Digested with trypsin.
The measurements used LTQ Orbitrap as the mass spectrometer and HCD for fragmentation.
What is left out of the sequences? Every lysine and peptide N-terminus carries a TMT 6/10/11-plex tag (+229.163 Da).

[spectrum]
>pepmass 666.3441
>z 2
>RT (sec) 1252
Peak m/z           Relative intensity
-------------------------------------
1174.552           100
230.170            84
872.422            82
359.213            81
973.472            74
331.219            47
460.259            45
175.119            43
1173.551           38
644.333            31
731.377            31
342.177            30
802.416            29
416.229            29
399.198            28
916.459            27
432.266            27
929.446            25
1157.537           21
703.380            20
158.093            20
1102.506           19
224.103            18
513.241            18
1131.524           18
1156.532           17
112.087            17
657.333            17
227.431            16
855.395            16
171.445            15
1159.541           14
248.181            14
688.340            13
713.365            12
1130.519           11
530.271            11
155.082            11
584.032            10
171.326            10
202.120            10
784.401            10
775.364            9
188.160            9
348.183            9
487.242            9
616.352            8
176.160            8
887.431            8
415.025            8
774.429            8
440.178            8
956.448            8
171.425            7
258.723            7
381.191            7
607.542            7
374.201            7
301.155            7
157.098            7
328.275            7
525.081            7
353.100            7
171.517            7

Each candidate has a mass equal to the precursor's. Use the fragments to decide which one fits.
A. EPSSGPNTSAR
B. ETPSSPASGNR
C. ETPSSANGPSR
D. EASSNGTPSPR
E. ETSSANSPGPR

Final answer: C, ETPSSANGPSR.

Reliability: 0.99
Peak annotations:
175.119: y(1)
416.229: y(4)
530.271: y(5)
301.155: y(6)(2+)
688.340: y(7)
775.364: y(8)
872.422: y(9)
487.242: y(10)(2+)
359.213: b(1)
460.259: b(2)
644.333: b(4)
731.377: b(5)
802.416: b(6)
916.459: b(7)
973.472: b(8)
158.093: y(1)-17
342.177: y(3)-17
399.198: y(4)-17
513.241: y(5)-17
855.395: y(9)-17
713.365: b(5)-18
784.401: b(6)-18
956.448: b(8)-17
331.219: a(1)
432.266: a(2)
616.352: a(4)
703.380: a(5)
657.333: parent-18(2+)
155.082: internal GP
112.087: Imm-R-17
230.170: tag ion